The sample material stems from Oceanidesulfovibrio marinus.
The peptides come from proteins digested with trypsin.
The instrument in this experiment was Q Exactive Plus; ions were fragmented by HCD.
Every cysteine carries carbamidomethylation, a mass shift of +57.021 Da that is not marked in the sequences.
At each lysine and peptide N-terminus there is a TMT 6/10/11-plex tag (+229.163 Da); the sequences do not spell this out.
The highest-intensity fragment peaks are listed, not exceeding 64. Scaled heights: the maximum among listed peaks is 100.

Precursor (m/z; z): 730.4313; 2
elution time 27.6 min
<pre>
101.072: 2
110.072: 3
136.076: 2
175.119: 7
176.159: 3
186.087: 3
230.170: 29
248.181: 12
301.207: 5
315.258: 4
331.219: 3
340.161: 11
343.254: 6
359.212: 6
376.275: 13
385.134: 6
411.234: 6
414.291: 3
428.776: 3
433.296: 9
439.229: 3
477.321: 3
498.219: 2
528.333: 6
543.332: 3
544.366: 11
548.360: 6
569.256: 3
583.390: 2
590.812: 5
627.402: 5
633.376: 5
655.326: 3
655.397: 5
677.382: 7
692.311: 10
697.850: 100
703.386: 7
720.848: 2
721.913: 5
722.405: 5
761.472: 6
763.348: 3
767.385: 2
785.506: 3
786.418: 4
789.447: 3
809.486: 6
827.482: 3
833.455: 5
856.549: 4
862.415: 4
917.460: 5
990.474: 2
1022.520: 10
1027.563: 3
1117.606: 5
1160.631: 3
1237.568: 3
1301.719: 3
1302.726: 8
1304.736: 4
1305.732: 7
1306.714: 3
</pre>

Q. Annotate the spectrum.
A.
* 376.275 = y1 +K
* 433.296 = y2 +G
* 633.376 = y4 +AE
* 833.455 = y6 +AE
* 1117.606 = y9 +GQV
* 343.254 = b1 +L
* 528.333 = b3 +GQ
* 627.402 = b4 +V
* 827.482 = b6 +AE
* 1027.563 = b8 +AE
* 315.258 = a1
* 721.913 = parent-NH3++
* 101.072 = Imm-Q
* 230.170 = cleaved tag

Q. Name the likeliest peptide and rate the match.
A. LGQVAEAEGK
Est. probability: 0.99
Looks chimeric with: ALEENMPAK (2+), giving b2 414.291, b3 543.332, y3 544.366, b5 786.418, y5 789.447, b6 917.460